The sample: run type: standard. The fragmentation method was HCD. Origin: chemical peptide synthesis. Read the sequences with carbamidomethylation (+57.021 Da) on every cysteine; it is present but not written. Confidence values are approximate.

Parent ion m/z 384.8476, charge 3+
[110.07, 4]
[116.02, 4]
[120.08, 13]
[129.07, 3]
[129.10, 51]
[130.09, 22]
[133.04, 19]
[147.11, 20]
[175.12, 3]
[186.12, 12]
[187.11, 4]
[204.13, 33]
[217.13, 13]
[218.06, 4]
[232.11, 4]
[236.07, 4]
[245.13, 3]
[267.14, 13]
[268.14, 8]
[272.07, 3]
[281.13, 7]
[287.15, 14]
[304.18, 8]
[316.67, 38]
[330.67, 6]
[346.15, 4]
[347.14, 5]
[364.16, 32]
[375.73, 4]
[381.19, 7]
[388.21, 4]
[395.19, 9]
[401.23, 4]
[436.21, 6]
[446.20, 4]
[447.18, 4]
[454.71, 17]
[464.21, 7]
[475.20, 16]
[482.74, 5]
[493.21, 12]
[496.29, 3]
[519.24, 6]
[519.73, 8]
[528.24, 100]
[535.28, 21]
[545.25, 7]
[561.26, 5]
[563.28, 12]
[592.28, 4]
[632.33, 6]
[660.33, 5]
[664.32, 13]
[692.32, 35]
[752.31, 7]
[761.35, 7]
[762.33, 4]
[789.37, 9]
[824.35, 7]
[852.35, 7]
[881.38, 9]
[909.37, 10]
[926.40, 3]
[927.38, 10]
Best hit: PFRCVECGK, 99%
Mods: only the fixed ones
Elemental formula: C48H77N15O14S2
Bonds covered: 8 of 8
Measured neutral mass: 1151.521 Da
Order not fixed by the main ion series: none
Marked peaks: 528.24 (y8 2+), 129.10 (y1-H2O), 204.13 (y2), 364.16 (y3), 130.09 (y1-NH3), 147.11 (y1), 133.04 (imm. C(cam)), 454.71 (y7 2+), 475.20 (y4-H2O), 217.13 (a2), 120.08 (imm. F), 493.21 (y4), 563.28 (internal-FRCV), 186.12 (y2-H2O), 395.19 (b6 2+), 789.37 (b6), 519.73 (y8-NH3 2+), 304.18 (internal-FR), 464.21 (internal-FRC), 281.13 (b4 2+), 752.31 (y6), 545.25 (internal-RCVE), 519.24 (y8-H2O 2+), 632.33 (a5), 330.67 (b5 2+), 561.26 (b4), 660.33 (b5), 347.14 (y3-NH3), 401.23 (b3), 446.20 (y7-NH3 2+), 218.06 (internal-CG), 592.28 (y5), 346.15 (y3-H2O), 187.11 (y2-NH3), 245.13 (b2)